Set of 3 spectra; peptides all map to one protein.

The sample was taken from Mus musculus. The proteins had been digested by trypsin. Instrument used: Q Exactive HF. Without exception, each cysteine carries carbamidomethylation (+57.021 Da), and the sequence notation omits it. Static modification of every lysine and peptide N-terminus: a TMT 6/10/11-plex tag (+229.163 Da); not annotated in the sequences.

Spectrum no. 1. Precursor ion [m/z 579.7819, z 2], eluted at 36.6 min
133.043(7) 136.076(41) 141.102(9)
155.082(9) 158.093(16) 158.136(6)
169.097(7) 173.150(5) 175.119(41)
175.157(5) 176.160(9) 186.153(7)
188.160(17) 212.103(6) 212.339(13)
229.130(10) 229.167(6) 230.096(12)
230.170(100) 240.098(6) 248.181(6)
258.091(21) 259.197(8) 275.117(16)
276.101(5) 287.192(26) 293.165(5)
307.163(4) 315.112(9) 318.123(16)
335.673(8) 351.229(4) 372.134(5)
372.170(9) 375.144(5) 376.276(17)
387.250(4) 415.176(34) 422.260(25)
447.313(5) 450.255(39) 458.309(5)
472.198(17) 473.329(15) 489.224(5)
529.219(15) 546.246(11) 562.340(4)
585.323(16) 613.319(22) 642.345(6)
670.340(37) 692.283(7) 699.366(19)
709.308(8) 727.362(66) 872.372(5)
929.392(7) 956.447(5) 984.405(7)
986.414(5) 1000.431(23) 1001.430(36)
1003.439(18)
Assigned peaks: 175.119: y1 +R, 489.224: y4 +GPC, 546.246: y5 +G, 709.308: y6 +Y, 872.372: y7 +Y, 287.192: b1 +G, 450.255: b2 +Y, 613.319: b3 +Y, 670.340: b4 +G, 727.362: b5 +G, 158.093: y1-NH3, 318.123: y2-NH3, 415.176: y3-NH3, 472.198: y4-NH3, 529.219: y5-NH3, 692.283: y6-NH3, 259.197: a1, 422.260: a2, 585.323: a3, 642.345: a4, 699.366: a5, 155.082: int. GP, 212.103: int. GGP, 230.096: int. PC-CO, 258.091: int. PC, 315.112: int. GPC, 372.134: int. GGPC, 133.043: imm(C(cam)), 136.076: imm(Y), 230.170: cleaved tag
Sequence: GYYGGPCR
Conf.: 99%
Also possible: n/a

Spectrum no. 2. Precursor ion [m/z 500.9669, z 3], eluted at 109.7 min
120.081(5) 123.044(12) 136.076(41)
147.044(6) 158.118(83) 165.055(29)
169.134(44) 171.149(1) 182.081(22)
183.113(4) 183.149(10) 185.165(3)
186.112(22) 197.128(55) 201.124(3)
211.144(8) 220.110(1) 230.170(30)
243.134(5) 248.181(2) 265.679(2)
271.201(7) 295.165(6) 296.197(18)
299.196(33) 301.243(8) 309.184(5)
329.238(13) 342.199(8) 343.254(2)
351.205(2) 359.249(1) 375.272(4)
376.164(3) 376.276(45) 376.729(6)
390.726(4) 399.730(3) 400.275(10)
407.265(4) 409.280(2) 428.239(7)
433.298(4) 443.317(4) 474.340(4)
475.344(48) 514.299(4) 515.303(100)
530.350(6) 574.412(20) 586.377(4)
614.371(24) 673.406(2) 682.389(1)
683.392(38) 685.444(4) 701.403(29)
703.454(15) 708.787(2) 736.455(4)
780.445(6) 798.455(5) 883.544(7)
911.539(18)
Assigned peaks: 182.081: y1 +Y, 295.165: y2 +L, 329.238: b1 +V, 400.275: b2 +A, 515.303: b3 +D, 614.371: b4 +V, 701.403: b5 +S, 798.455: b6 +P, 911.539: b7 +I, 683.392: b5-H2O, 780.445: b6-H2O, 301.243: a1, 586.377: a4, 673.406: a5, 883.544: a7, 296.197: int. PVV, 407.265: int. PIPV, 409.280: int. IPVV, 136.076: imm(Y), 230.170: cleaved tag
Sequence: VADVSPIPVVLY
Conf.: 99%
Also possible: n/a

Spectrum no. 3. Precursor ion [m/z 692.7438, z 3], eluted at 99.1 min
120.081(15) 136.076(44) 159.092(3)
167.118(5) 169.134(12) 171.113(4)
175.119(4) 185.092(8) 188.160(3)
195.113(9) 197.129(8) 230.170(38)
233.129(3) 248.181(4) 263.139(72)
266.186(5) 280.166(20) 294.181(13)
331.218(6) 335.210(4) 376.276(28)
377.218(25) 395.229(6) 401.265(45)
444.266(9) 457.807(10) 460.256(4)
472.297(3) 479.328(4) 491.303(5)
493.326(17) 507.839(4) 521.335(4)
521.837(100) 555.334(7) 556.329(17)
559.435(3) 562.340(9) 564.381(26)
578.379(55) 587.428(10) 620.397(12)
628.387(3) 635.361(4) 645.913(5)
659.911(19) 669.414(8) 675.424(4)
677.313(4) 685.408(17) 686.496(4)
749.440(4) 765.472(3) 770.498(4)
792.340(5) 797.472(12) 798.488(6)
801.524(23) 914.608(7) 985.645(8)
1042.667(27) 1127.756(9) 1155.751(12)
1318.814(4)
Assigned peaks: 263.139: y2 +PF, 587.428: b1 +K, 686.496: b2 +V, 801.524: b3 +D, 401.265: b3++, 914.608: b4 +I, 457.807: b4++, 985.645: b5 +A, 493.326: b5++, 1042.667: b6 +G, 521.837: b6++, 1155.751: b7 +I, 578.379: b7++, 1318.814: b8 +Y, 659.911: b8++, 559.435: a1, 1127.756: a7, 167.118: int. PP-CO, 169.134: int. PV-CO, 171.113: int. GI, 195.113: int. PP, 197.129: int. PV, 294.181: int. PPV, 395.229: int. PPVT, 120.081: imm(F), 136.076: imm(Y), 230.170: cleaved tag
Sequence: KVDIAGIYPPVTTPF
Conf.: 99%
Also possible: n/a

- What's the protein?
  4-hydroxy-2-oxoglutarate aldolase, mitochondrial (Hoga1, Q9DCU9).

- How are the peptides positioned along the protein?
  KVDIAGIYPPVTTPF (26-40), VADVSPIPVVLY (151-162), GYYGGPCR (290-297).

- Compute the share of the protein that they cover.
  The sequence coverage is 35 of 321 residues, equal to 11%.